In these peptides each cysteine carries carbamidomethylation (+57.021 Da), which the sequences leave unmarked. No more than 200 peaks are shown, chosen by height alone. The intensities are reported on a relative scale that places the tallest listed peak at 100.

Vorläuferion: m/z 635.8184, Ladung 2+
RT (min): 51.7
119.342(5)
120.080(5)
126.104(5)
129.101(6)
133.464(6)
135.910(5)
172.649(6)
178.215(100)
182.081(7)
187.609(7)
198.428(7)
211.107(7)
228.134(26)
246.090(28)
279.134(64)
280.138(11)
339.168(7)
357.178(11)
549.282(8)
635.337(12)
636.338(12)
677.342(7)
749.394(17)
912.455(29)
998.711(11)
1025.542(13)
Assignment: MNLYSLCK(gg)K
Assignment confidence: 95%
Elemental formula: C54H91N15O16S2
Mass error: +1.0 ppm
Bonds covered: 4 of 8
Taxon: Homo sapiens
Stretches of unproven order: M1-N2, S5-L6, C7-K9
Labelled peaks: 129.10 [y1-H2O]; 246.09 [b2]; 549.28 [y3]; 749.39 [y5]; 912.46 [y6]; 1025.54 [y7]

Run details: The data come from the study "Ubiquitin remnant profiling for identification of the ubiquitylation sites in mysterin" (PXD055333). The sample was taken from Homo sapiens. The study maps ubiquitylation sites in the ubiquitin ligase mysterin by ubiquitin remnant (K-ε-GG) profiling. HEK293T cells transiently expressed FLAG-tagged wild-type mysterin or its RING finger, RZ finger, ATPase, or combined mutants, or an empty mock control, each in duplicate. The sample: strain: HEK293T; material: cells; genotype: mysterin RING finger mutant (H4014N) overexpression; extract: K-ε-GG ubiquitin remnant peptide enrichment. The proteins had been digested by trypsin. Spectra from Orbitrap Fusion Lumos, fragmentation method HCD.